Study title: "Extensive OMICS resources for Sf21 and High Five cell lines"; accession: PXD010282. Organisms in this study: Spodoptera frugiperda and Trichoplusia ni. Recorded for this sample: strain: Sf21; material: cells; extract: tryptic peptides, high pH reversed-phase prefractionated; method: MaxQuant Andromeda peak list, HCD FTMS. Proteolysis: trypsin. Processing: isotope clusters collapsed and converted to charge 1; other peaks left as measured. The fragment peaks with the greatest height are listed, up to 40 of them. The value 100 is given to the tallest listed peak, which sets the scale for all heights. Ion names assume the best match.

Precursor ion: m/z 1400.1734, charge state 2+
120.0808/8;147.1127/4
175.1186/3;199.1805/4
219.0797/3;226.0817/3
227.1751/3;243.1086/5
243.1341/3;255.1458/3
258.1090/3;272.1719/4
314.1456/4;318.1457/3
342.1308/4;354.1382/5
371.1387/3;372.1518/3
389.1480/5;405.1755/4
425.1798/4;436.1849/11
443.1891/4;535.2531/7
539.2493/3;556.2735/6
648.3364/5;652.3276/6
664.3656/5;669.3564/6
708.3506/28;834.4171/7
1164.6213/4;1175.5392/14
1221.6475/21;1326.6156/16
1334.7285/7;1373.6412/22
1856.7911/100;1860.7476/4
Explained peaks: 147.1127 y1 +K; 436.1849 y3 +C[Carbamidomethyl]E; 535.2531 y4 +V; 648.3364 y5 +L; 834.4171 y6 +W; 1175.5392 y9 +PED; 1373.6412 y11 +PT; 227.1751 b2 +LI; 669.3564 b6; 652.3276 b6-NH3; 199.1805 a2; 314.1456 NQA internal; 342.1308 PED internal; 354.1382 ENQ-H2O internal; 371.1387 VC[Carbamidomethyl]E-H2O internal; 372.1518 ENQ internal; 389.1480 VC[Carbamidomethyl]E internal; 443.1891 ENQA internal
Leading candidate: LIENQAIADSEEIPTPEDWLVC[Carbamidomethyl]EK
Estimated probability: 90%
PTMs: carbamidomethylation on C22; Precursor error: +0.1 ppm; Cleavages seen: 9 of 23; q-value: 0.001; Species: Spodoptera frugiperda